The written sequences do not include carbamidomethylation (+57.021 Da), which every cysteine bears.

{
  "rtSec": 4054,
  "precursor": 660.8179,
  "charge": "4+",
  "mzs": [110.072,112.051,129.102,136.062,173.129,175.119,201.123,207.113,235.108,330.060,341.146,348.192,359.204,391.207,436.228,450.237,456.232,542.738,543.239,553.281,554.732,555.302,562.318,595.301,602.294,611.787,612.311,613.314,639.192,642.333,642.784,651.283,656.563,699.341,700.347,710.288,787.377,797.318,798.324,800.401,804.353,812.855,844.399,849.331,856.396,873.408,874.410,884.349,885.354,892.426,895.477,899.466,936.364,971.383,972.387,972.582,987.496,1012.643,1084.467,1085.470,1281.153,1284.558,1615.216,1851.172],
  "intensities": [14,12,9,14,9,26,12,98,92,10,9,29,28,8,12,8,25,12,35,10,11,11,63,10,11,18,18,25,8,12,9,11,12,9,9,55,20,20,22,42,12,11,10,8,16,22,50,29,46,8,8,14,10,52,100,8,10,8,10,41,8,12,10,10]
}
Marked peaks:
110.07 imm H
175.12 y1
450.24 b8^2
456.23 y4
555.30 y5
642.33 y6
642.78 b11^2
656.56 precursor-17^4
800.40 y8
812.86 b15-18^2
899.47 b8
1284.56 b11
Rank 1: SRSPLDKDAY[Phospho]APSSSVVGTSVGSHR 45%; S[Phospho]RSPLDKDAYAPSSSVVGTSVGSHR 25%; SRS[Phospho]PLDKDAYAPSSSVVGTSVGSHR 20%
Too few site-determining ions to place the modification firmly.
Measured neutral mass: 2639.242 Da

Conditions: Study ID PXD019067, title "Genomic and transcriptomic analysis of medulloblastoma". Biological source: Mus musculus. Primary cerebellar neural progenitor cells, trypsin digestion, phosphopeptide analysis; nano-LC (EASY-nLC 1200, PepMap C18, 260 min gradient) on Orbitrap Fusion Lumos, data-dependent HCD MS/MS, label-free; PEAKS Studio 8.5. Protein digestion was performed with trypsin.